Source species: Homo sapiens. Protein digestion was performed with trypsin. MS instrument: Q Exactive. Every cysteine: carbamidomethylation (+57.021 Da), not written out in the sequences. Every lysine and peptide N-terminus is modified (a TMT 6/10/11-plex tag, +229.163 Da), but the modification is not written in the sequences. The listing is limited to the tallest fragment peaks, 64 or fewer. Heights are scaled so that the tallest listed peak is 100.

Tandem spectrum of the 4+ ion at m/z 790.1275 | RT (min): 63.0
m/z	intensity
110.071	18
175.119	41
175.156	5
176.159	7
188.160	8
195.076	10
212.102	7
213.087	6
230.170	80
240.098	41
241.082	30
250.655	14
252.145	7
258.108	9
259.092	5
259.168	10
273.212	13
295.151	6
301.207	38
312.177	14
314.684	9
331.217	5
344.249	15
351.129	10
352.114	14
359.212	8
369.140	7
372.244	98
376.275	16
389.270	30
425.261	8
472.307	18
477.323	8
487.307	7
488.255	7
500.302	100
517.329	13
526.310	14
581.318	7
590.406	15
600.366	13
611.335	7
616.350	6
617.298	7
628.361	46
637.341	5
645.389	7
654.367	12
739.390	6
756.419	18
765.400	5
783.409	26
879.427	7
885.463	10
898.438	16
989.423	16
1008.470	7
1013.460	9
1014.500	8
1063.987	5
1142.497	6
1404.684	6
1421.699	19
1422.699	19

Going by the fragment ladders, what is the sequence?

In neutral form, the 4+ precursor at m/z 790.1275 has a mass of 3156.481 Da.

The y series is read from the C-terminus and starts from water plus a proton (19.018):
y1 175.119: +156.101 = R
y2 312.177: +137.058 = H
y3 425.261: +113.084 = L/I
y4 526.310: +101.049 = T
y5 654.367: +128.057 = Q
y6 783.409: +129.042 = E
y7 898.438: +115.029 = D
y8 1013.460: +115.022 = D
y9 1142.497: +129.037 = E
Gap from the last y ion to MH+: 2014.99 = a gap, left open

Reading from the N-terminal end, the b series starts at a proton (1.007):
b1 301.207: +300.200 = A with the terminal +229.16
b2 372.244: +71.037 = A
b3 500.302: +128.058 = Q
b4 628.361: +128.059 = Q
b5 756.419: +128.058 = Q
b6 885.463: +129.044 = E
b7 1014.500: +129.037 = E

The complement of y 1142.497 lies 1001.50 from b 1014.500: a gap, left open

These steps get as far as AAQQQEE{1001.50}EDDEQTLHR, leaving the gaps open. Read L as L or I.

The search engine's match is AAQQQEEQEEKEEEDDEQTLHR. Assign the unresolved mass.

1001.50 = QEEK(tmt)EE (calculated 1001.487)
Peptide mass: 3156.485 Da (calculated).

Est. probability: 0.99
Marked peaks:
175.119	y1 +R
312.177	y2 +H
425.261	y3 +L
526.310	y4 +T
654.367	y5 +Q
783.409	y6 +E
898.438	y7 +D
1013.460	y8 +D
1142.497	y9 +E
879.427	y12 2+ +KEE
1008.470	y14 2+ +EE
301.207	b1 +A
372.244	b2 +A
500.302	b3 +Q
628.361	b4 +Q
756.419	b5 +Q
885.463	b6 +E
1014.500	b7 +E
295.151	y2-NH3
637.341	y5-NH3
765.400	y6-H2O
1063.987	y15-NH3 2+
611.335	b4-NH3
739.390	b5-NH3
273.212	a1
344.249	a2
472.307	a3
600.366	a4
240.098	internal-QE-H2O
241.082	internal-EE-H2O
258.108	internal-QE
259.092	internal-EE
487.307	internal-EK
616.350	internal-EEK
110.071	immonium H
230.170	tag ion